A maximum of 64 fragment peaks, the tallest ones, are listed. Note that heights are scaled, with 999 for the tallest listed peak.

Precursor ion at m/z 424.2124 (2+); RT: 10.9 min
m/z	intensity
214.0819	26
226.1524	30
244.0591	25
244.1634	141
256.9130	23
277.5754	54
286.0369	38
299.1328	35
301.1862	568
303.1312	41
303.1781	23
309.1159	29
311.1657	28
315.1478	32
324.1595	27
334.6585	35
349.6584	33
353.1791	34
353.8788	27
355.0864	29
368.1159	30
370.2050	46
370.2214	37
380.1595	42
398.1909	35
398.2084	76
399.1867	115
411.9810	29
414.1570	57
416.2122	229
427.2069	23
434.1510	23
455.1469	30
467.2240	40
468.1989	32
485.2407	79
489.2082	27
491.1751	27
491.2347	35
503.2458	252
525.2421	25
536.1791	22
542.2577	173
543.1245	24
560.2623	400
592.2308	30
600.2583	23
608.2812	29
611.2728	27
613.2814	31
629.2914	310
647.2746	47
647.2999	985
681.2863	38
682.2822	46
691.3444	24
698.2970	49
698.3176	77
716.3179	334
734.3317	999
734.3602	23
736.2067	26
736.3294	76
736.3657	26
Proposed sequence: LSSGSN[+0.9840]GPK
Estimated probability: 99%
Modifications: deamidation on N6
Chemical formula: C34H58N10O15
Mass error: +2.3 ppm
Intensity explained: 73%
Bond coverage: 7 of 8
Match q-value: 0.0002
Measured neutral mass: 846.410 Da
Labelled peaks:
214.0819	26	none
226.1524	30	y2-H2O
244.0591	25	none
244.1634	141	y2
256.9130	23	none
277.5754	54	none
286.0369	38	none
299.1328	35	none
301.1862	568	y3
303.1312	41	none
303.1781	23	none
309.1159	29	none
311.1657	28	none
315.1478	32	y7-H2O++
324.1595	27	none
334.6585	35	none
349.6584	33	none
353.1791	34	none
353.8788	27	none
355.0864	29	none
368.1159	30	none
370.2050	46	none
370.2214	37	none
380.1595	42	none
398.1909	35	none
398.2084	76	none
399.1867	115	y4-NH3
411.9810	29	none
414.1570	57	none
416.2122	229	y4
427.2069	23	none
434.1510	23	none
455.1469	30	none
467.2240	40	none
468.1989	32	none
485.2407	79	y5-H2O
489.2082	27	none
491.1751	27	none
491.2347	35	none
503.2458	252	y5
525.2421	25	none
536.1791	22	none
542.2577	173	y6-H2O
543.1245	24	none
560.2623	400	y6
592.2308	30	none
600.2583	23	none
608.2812	29	none
611.2728	27	none
613.2814	31	none
629.2914	310	y7-H2O
647.2746	47	none
647.2999	985	y7
681.2863	38	none
682.2822	46	none
691.3444	24	none
698.2970	49	none
698.3176	77	none
716.3179	334	y8-H2O
734.3317	999	y8
734.3602	23	none
736.2067	26	none
736.3294	76	none
736.3657	26	none

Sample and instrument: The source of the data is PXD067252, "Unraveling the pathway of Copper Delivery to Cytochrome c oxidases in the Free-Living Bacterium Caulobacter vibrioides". Sample origin: Caulobacter vibrioides NA1000. Conditions of this sample: strain: NA1000; material: whole cells. The peptides result from digestion with trypsin. Spectrometer: timsTOF Pro.